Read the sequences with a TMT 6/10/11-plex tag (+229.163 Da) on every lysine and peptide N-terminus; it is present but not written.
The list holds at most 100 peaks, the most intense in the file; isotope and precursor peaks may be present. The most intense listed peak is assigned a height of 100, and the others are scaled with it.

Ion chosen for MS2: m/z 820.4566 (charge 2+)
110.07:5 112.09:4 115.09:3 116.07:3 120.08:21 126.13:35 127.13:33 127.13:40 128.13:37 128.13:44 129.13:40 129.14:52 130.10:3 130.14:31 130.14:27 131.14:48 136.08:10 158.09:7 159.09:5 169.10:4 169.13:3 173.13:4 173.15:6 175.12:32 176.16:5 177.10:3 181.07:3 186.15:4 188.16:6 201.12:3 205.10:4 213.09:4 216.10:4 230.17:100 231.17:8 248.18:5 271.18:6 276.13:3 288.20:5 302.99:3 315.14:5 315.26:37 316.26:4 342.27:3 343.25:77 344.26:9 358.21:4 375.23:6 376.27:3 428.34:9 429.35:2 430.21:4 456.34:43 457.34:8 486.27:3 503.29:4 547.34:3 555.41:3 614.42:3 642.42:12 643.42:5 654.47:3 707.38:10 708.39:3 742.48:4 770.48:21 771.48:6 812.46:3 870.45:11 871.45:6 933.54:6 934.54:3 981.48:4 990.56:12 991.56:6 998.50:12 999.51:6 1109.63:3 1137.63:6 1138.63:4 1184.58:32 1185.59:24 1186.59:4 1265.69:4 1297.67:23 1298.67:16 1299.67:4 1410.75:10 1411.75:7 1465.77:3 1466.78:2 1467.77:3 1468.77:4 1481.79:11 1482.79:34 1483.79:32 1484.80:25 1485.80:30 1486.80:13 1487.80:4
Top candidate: LIWQYGFQSLR 0.99
Calculated monoisotopic mass: 1638.9085 Da
Mass error: -6.0 ppm
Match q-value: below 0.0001
Precursor neutral mass: 1638.899 Da
Identified fragments:
- 112.09: immonium R-NH3
- 120.08: immonium F
- 126.13: reporter ion
- 127.13: reporter ion
- 127.13: reporter ion
- 128.13: reporter ion
- 128.13: reporter ion
- 129.13: reporter ion
- 129.14: reporter ion
- 130.14: reporter ion
- 130.14: reporter ion
- 131.14: reporter ion
- 136.08: immonium Y
- 158.09: y1-NH3
- 159.09: immonium W
- 173.13: internal-SL-CO
- 175.12: y1
- 177.10: internal-GF-CO
- 201.12: internal-SL
- 205.10: internal-GF
- 216.10: internal-QS
- 230.17: whole tag
- 231.17: whole tag M+1
- 271.18: y2-NH3
- 276.13: internal-FQ
- 288.20: y2
- 315.14: internal-WQ
- 315.26: a1
- 316.26: a1 M+1
- 343.25: b1
- 344.26: b1 M+1
- 358.21: y3-NH3
- 375.23: y3
- 428.34: a2
- 429.35: a2 M+1
- 456.34: b2
- 457.34: b2 M+1
- 486.27: y4-NH3
- 503.29: y4
- 614.42: a3
- 642.42: b3
- 643.42: b3 M+1
- 707.38: y6
- 708.39: y6 M+1
- 742.48: a4
- 770.48: b4
- 771.48: b4 M+1
- 870.45: y7
- 871.45: y7 M+1
- 933.54: b5
- 934.54: b5 M+1
- 981.48: y8-NH3
- 990.56: b6
- 991.56: b6 M+1
- 998.50: y8
- 999.51: y8 M+1
- 1109.63: a7
- 1137.63: b7
- 1138.63: b7 M+1
- 1184.58: y9
- 1185.59: y9 M+1
- 1186.59: y9 M+2
- 1265.69: b8
- 1297.67: y10
- 1298.67: y10 M+1
- 1299.67: y10 M+2

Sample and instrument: Source organism: Equus caballus. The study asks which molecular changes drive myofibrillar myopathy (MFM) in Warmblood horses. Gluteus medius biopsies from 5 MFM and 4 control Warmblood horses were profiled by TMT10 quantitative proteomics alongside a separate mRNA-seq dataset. Experimental condition: strain: Warmblood; material: gluteus medius muscle; mixed groups: myofibrillar myopathy and control horses in one TMT10 set; extract: RIPA buffer protein extract, tryptic peptides. The peptides result from digestion with trypsin. Analysis was carried out on Q Exactive HF.